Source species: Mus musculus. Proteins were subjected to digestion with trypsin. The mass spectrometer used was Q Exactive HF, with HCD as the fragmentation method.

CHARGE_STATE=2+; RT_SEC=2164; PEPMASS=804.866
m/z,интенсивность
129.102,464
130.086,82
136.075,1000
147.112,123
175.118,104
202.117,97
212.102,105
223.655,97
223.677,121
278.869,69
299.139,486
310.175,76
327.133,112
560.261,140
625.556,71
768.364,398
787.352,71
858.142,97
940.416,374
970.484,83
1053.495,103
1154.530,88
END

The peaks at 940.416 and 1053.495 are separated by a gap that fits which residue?
A gap of 113.079 fits leucine or isoleucine (L/I), residue mass 113.084.

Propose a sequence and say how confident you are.
YYQTIGN(deam)HASYYK
Est. probability: 0.98
Competing matches: none

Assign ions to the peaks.
129.102 = y1-H2O+ | 130.086 = y1-NH3+ | 136.075 = Y immonium | 147.112 = y1+ | 299.139 = a2+ | 310.175 = y2+ | 327.133 = b2+ | 768.364 = y6+ | 940.416 = y8+ | 1053.495 = y9+

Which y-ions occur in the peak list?
y1, y2, y6, y8 and y9.

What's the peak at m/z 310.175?
The signal at m/z 310.175 is annotated y2+: the last 2 residues (YK), charge 1+.

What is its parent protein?
26S proteasome non-ATPase regulatory subunit 13 (Psmd13, Q9WVJ2), residues 162 to 174.